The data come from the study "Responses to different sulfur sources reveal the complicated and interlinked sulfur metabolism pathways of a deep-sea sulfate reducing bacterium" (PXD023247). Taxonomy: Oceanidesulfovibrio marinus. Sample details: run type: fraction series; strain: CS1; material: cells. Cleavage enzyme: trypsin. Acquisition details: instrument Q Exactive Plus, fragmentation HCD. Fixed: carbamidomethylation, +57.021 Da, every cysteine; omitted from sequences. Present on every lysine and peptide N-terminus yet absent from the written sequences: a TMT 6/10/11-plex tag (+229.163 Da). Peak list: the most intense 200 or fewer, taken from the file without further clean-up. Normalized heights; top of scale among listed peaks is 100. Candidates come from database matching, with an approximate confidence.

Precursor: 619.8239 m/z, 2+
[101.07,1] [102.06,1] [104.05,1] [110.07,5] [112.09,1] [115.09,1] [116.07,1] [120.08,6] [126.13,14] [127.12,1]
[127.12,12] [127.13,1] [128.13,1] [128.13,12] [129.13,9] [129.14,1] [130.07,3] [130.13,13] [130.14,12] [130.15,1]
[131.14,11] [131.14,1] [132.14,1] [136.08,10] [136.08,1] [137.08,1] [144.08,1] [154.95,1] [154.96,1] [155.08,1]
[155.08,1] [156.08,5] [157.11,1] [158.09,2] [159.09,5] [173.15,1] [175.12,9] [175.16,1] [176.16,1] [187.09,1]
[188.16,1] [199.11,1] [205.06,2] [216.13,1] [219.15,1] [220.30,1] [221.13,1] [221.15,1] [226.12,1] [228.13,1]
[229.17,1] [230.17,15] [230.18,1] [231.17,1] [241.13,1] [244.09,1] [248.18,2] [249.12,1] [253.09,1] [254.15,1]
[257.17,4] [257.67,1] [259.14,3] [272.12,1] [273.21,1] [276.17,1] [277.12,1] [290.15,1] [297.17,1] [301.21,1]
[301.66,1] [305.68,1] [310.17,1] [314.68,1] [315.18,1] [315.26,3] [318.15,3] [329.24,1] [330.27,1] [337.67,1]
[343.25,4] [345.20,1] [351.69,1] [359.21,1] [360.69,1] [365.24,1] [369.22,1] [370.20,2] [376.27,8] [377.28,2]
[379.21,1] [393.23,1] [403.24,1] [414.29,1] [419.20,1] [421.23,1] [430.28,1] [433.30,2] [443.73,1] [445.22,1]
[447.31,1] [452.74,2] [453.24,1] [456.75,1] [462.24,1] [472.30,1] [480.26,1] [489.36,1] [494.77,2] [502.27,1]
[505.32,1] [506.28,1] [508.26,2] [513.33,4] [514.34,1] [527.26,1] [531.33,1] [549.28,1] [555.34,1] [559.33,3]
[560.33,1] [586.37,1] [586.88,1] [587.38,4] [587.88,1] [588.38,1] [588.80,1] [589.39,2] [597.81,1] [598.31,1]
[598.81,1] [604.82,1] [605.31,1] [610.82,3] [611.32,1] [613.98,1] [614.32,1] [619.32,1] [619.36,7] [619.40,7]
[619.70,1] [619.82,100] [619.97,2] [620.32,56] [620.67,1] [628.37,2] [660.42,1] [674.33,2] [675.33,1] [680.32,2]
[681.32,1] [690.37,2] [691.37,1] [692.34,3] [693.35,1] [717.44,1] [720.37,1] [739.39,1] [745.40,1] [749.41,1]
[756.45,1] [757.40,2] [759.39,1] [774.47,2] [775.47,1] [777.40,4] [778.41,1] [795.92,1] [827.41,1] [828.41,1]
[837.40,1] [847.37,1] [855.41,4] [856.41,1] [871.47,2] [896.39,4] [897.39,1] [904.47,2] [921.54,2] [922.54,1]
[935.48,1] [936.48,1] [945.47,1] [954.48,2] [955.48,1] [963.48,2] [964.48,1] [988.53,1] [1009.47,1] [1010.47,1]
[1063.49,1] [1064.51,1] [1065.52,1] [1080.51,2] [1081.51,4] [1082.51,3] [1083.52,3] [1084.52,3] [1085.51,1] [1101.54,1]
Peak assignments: 175.12 y1 +R, 276.17 y2 +T, 462.24 y3 +W, 549.28 y4 +S, 680.32 y5 +M, 896.39 y7 +SE, 343.25 b1 +I, 430.28 b2 +S, 559.33 b3 +E, 690.37 b4 +M, 777.40 b5 +S, 963.48 b6 +W, 157.11 y1-H2O, 158.09 y1-NH3, 259.14 y2-NH3, 445.22 y3-NH3, 759.39 b5-H2O, 945.47 b6-H2O, 315.26 a1, 531.33 a3, 749.41 a5, 610.82 parent-H2O 2+, 619.82 parent 2+, 102.06 immonium E, 104.05 immonium M, 112.09 immonium R-NH3, 159.09 immonium W, 230.17 cleaved tag, 126.13 tag reporter, 127.12 tag reporter, 127.12 tag reporter, 127.13 tag reporter, 128.13 tag reporter, 128.13 tag reporter, 129.13 tag reporter, 129.14 tag reporter, 130.13 tag reporter, 130.14 tag reporter, 130.15 tag reporter, 131.14 tag reporter, 131.14 tag reporter, 132.14 tag reporter 13C, 231.17 cleaved tag 13C, 560.33 b3 13C, 611.32 parent-H2O 2+ 13C, 620.32 parent 2+ 13C, 681.32 y5 13C, 691.37 b4 13C, 778.41 b5 13C, 897.39 y7 13C, 964.48 b6 13C
ID: ISEMSWTR
Conf.: 0.99
Formula: C51[13C]4H88N13[15N]O16S; Calculated monoisotopic mass: 1237.6328 Da; Share of listed intensity explained: 62%; Bonds covered: 7 of 7; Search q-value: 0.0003; Protein's organism: Oceanidesulfovibrio marinus; Precursor neutral mass: 1237.633 Da